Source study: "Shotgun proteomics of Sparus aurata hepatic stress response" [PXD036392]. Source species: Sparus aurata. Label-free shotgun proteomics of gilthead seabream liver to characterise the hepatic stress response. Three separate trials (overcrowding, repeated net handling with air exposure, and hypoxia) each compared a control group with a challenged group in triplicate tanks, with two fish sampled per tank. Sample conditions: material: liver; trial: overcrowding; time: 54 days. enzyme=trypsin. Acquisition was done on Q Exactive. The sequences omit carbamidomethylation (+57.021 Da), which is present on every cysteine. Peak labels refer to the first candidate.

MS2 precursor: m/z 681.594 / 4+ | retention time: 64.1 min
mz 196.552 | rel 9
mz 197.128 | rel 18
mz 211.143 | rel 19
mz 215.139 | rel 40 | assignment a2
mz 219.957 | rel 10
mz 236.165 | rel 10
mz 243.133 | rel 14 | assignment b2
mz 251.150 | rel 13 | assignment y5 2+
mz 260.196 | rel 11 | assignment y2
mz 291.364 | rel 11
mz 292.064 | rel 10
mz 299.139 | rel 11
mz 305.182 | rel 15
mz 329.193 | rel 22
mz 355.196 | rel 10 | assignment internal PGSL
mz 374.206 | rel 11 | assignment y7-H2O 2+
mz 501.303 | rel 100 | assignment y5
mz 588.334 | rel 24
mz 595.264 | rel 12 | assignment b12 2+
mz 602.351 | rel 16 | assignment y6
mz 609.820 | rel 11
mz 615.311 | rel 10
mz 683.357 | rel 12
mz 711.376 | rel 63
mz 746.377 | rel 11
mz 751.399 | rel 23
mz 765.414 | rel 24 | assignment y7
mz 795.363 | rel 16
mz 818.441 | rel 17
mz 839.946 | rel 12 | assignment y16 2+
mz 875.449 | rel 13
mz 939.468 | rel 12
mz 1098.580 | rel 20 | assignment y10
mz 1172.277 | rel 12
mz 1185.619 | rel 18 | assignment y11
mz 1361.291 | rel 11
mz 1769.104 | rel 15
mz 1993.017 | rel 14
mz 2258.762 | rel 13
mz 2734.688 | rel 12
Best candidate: ELAAHQSGHNSGVIHSGIYYTPGSLK (prob. 90%)
Modified residues: none | Formula: C120H183N35O38 | Intensity explained: 41% | Backbone bonds with an ion: 9 of 25 | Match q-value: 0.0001 | Species: Sparus aurata | Neutral mass: 2722.347 Da | Order not fixed by the main ion series: E1-L2, A3-N10, S11-G12, V13-H15, G17-Y19, P22-S24, L25-K26